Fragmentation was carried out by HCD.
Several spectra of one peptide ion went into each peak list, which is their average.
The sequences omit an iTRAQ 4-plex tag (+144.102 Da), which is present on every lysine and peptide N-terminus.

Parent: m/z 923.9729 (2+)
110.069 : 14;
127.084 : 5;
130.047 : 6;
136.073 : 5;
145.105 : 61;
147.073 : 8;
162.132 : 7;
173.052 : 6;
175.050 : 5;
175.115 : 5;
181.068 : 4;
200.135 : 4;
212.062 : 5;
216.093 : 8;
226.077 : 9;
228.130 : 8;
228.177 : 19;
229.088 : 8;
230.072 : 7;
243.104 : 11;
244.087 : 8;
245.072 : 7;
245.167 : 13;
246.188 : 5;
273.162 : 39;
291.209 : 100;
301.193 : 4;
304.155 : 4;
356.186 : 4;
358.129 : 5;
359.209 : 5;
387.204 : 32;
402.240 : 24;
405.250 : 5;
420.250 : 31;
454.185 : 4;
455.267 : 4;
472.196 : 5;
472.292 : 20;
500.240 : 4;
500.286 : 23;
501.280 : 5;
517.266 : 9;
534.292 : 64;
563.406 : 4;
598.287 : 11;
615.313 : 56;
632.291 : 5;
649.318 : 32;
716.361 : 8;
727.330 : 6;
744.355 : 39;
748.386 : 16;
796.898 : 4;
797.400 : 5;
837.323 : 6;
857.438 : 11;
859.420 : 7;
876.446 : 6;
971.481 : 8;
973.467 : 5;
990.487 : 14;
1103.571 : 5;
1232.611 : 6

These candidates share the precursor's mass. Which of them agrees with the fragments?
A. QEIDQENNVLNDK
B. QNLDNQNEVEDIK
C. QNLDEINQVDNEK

Choice C, QNLDEINQVDNEK. Series b and y, matched ions: 2 for A, 10 for B and 16 for C.

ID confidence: 99%
Annotated peaks:
tag ion 145.105
int. NL-CO 200.135
int. NE-CO 216.093
int. NE-H2O 226.077
int. NL 228.130
int. DN 230.072
int. NQ 243.104
int. NE 244.087
int. DE 245.072
a(1)+ 245.167
b(1)+ 273.162
y(1)+ 291.209
int. INQ 356.186
a(2)+ 359.209
b(2)+ 387.204
y(2)-H2O+ 402.240
y(2)+ 420.250
int. NLDE 472.196
a(3)+ 472.292
b(3)+ 500.286
y(3)-NH3+ 517.266
y(3)+ 534.292
b(4)-NH3+ 598.287
b(4)+ 615.313
y(4)-NH3+ 632.291
y(4)+ 649.318
a(5)+ 716.361
b(5)-NH3+ 727.330
b(5)+ 744.355
y(5)+ 748.386
b(6)+ 857.438
y(6)-NH3+ 859.420
y(6)+ 876.446
b(7)+ 971.481
y(7)-NH3+ 973.467
y(7)+ 990.487
y(8)+ 1103.571
y(9)+ 1232.611